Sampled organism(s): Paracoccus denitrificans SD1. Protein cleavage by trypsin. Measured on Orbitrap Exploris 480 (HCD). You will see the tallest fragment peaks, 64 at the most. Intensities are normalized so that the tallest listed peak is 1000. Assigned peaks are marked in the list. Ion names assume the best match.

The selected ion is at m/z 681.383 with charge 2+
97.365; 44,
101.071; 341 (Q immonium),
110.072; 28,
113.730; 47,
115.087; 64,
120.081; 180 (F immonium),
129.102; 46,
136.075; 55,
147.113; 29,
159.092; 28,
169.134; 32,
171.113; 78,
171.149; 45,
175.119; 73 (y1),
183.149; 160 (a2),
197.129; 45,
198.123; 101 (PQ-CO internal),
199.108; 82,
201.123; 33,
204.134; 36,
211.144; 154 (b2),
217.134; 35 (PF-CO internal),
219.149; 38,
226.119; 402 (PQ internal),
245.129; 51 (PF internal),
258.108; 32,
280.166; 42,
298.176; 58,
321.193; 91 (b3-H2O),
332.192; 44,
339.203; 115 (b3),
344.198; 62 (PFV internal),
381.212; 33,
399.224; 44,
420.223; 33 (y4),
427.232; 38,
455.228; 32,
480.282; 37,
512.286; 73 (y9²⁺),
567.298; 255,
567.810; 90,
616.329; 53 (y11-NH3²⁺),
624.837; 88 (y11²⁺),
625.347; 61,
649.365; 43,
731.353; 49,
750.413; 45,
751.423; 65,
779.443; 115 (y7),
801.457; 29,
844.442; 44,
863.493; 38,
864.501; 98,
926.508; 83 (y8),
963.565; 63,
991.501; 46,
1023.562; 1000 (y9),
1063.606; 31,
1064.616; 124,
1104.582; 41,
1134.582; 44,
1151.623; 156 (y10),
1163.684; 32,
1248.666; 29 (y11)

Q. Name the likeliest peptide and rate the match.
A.
- LPQPFVIFTSGR, confident, 99%
Further peaks fit a co-eluting peptide: TPVTVITGFLGAGK, charge 2, m/z 680.89; its peaks: y1 147.113, b2 199.108, y2 204.134, b3 298.176, y4 332.192, b4 399.224, y7 649.365, y8 750.413